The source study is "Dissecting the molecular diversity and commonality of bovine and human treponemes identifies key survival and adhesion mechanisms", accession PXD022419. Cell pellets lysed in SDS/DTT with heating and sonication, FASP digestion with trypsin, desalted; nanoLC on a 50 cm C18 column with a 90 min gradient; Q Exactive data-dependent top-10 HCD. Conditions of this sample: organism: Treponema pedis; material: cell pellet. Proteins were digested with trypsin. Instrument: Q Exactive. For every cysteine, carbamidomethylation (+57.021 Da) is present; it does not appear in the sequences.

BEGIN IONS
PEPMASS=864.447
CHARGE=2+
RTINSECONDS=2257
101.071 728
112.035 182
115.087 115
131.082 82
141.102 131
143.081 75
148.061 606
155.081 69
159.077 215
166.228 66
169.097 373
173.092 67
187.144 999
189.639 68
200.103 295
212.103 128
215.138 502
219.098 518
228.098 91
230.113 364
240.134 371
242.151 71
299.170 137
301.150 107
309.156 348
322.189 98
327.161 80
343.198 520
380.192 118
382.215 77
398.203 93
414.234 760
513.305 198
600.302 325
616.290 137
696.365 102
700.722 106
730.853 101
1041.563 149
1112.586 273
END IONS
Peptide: TLQAVVDKGEAPAASAAE, probability 0.90
Mods: none | Formula: C73H122N20O28 | Calculated mass: 1726.8737 Da | Explained intensity: 81% | Backbone bonds with an ion: 8 of 17 | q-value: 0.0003 | Precursor neutral mass: 1726.879 Da
Annotated peaks:
187.144	a2
414.234	b4
101.071	Q immonium
148.061	y1
343.198	b3
219.098	y2
215.138	b2
169.097	int. AP
240.134	int. APA
230.113	int. AAS
200.103	int. QA
1112.586	b11
159.077	int. AS
513.305	b5
1041.563	b10
299.170	int. QAV
616.290	y7
141.102	int. AP-28
212.103	int. AAS-18
115.087	int. AA-28
301.150	int. DKG
398.203	int. PAASA
131.082	int. AS-28
143.081	int. AA
242.151	int. LQ